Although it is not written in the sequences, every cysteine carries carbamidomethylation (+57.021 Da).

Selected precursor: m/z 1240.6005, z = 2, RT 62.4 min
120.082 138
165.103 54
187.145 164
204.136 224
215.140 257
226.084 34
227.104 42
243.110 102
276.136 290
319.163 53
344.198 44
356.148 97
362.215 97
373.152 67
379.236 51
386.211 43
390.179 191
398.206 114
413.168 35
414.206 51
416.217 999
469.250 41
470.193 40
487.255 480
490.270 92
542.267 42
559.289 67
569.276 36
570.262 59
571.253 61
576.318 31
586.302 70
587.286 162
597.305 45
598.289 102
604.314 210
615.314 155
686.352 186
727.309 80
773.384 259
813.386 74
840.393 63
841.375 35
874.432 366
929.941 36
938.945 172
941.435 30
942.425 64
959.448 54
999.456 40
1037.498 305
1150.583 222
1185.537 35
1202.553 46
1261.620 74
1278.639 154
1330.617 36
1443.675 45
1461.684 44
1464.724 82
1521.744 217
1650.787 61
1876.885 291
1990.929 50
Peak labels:
204.136: y2
319.163: y3
416.217: y4
487.255: y5
615.314: y6
686.352: y7
773.384: y8
874.432: y9
1037.498: y10
1150.583: y11
1278.639: y12
1464.724: y13
1521.744: y14
1650.787: y15
1876.885: y17
938.945: y17++
1990.929: y18
215.140: b2
490.270: b4
604.314: b5
959.448: b8
1202.553: b10
1330.617: b11
398.206: y4-H2O
597.305: y6-H2O
598.289: y6-NH3
1261.620: y12-NH3
929.941: y17-H2O++
344.198: b3-H2O
586.302: b5-H2O
587.286: b5-NH3
813.386: b7-NH3
941.435: b8-H2O
942.425: b8-NH3
999.456: b9-NH3
1185.537: b10-NH3
187.145: a2
576.318: a5
227.104: internal PE
243.110: internal QN
276.136: internal FQ
356.148: internal PEE
373.152: internal EGW
390.179: internal FQN
413.168: internal PEEG
470.193: internal NPEE
727.309: internal PEEGWQ
120.082: immonium F
Proposed peptides:
  TLFQNPEEGWQLYTSAQAPDGK (0.99)
Error: +8.4 ppm
Explained intensity: 90%
Bond coverage: 17 of 21
From protein: Noelin-2 (OLFM2, O95897)
Residues: 22-43
Observed mass: 2479.186 Da
Order not shown by the fragments: T1-L2, F3-Q4, P6-E7, G21-K22

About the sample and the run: The sample was obtained from Homo sapiens. Which fragmentation method? HCD.